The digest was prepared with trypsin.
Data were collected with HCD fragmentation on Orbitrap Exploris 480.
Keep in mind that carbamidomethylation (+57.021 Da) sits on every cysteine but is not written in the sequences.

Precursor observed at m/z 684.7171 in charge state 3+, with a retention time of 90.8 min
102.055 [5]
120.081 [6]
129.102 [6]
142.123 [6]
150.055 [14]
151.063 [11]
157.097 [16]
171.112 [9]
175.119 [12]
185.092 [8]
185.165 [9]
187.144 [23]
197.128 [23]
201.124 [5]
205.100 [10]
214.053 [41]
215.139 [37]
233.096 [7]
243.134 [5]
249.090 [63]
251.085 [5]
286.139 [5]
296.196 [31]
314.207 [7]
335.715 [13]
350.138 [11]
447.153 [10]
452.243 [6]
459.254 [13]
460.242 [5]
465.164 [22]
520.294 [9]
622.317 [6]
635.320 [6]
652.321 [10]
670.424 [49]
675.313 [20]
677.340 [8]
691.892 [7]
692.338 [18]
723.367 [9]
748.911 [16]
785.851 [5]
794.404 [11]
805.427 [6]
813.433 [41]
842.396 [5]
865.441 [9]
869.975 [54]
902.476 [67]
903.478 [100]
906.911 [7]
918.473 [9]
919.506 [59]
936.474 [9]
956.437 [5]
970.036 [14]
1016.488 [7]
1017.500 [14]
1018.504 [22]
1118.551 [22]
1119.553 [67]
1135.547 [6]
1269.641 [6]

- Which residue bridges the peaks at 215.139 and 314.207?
  The distance between the peaks is 99.068, which fits the residue mass of valine (V), 99.068.

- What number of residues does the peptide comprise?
  Number of residues: 18.

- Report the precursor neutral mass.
  2051.129 Da. Working: subtract the proton mass 1.00728 from the m/z, then multiply by 3.

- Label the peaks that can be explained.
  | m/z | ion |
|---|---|
| 175.119 | y1 |
| 670.424 | y6 |
| 335.715 | y6++ |
| 691.892 | y12++ |
| 748.911 | y13++ |
| 813.433 | y14++ |
| 869.975 | y15++ |
| 919.506 | y16++ |
| 970.036 | y17++ |
| 215.139 | b2 |
| 314.207 | b3 |
| 1269.641 | b11 |
| 635.320 | b11++ |
| 197.128 | b2-H2O |
| 296.196 | b3-H2O |
| 187.144 | a2 |
| 102.055 | imm. E |

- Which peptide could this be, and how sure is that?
  LTVIENGREEQLPLTLAR
How sure: very high
Probably co-isolated: TM[+15.9949]TDPLGDMLTR/2 at m/z 683.82, with b2 249.090, b3 350.138, b4 465.164, y4 520.294, y6 692.338, y7 805.427, y8 902.476, y9 1017.500, y10 1118.551